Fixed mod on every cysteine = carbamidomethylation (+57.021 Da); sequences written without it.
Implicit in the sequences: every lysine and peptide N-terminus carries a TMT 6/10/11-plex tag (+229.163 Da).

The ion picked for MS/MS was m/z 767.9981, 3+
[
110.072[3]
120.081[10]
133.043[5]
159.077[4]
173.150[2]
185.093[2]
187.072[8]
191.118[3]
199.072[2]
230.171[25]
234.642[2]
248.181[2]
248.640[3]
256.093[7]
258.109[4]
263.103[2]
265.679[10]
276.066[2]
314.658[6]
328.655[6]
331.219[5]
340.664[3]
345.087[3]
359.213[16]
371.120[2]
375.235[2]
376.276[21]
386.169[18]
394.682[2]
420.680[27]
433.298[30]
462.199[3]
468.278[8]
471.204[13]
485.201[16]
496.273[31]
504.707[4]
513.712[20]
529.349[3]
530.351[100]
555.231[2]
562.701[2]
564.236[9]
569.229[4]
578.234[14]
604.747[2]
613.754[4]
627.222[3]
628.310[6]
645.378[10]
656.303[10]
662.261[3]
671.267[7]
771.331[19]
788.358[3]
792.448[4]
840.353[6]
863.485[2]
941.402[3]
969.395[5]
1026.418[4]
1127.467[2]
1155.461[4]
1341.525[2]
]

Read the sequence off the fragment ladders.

For the precursor at m/z 767.9981 in charge state 3+, the neutral mass is 2300.972 Da.

With water plus a proton (19.018) as the starting point, the y ladder from the C-terminus reads:
y1 376.276: +357.258 = K(+229.16)
y2 433.298: +57.022 = G
y3 530.351: +97.053 = P
y4 645.378: +115.027 = D
y5 792.448: +147.070 = F
y6 863.485: +71.037 = A
Subtract the last y ion from the whole peptide (MH+): 1438.49 = residues not identified by this step

Take a proton (1.007) as the start and read the b series from the N-terminus:
b1 359.213: +358.206 = E with the terminal +229.16
b2 496.273: +137.060 = H
b3 656.303: +160.030 = C(+57.02)
b4 771.331: +115.028 = D

The complement of y 863.485 lies 668.17 from b 771.331: residues not identified by this step

From these steps alone: EHCD[gap 668.17]AFDPGK.

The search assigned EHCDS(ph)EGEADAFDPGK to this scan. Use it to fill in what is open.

S(ph)EGEAD weighs 668.169, for the gap of 668.17.
Calculated mass 2300.966 Da; observed 2300.972 Da.

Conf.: 99%
Peak annotations: y1 at 376.276 | y2 at 433.298 | y3 at 530.351 | y3^2+ at 265.679 | y4 at 645.378 | y5 at 792.448 | y6 at 863.485 | b1 at 359.213 | b2 at 496.273 | b2^2+ at 248.640 | b3 at 656.303 | b3^2+ at 328.655 | b4 at 771.331 | b4^2+ at 386.169 | b7^2+ at 562.701 | b8^2+ at 627.222 | b5-98 at 840.353 | b5-98^2+ at 420.680 | b6-98 at 969.395 | b6-98^2+ at 485.201 | b7-98 at 1026.418 | b7-98^2+ at 513.712 | b8-98 at 1155.461 | b8-98^2+ at 578.234 | b9-98^2+ at 613.754 | b10-98 at 1341.525 | b10-98^2+ at 671.267 | a1 at 331.219 | a2 at 468.278 | a3 at 628.310 | internal EG-28 at 159.077 | internal EG at 187.072 | internal GEA at 258.109 | internal FD at 263.103 | internal CD at 276.066 | immonium H at 110.072 | immonium F at 120.081 | immonium C(cam) at 133.043 | whole tag at 230.171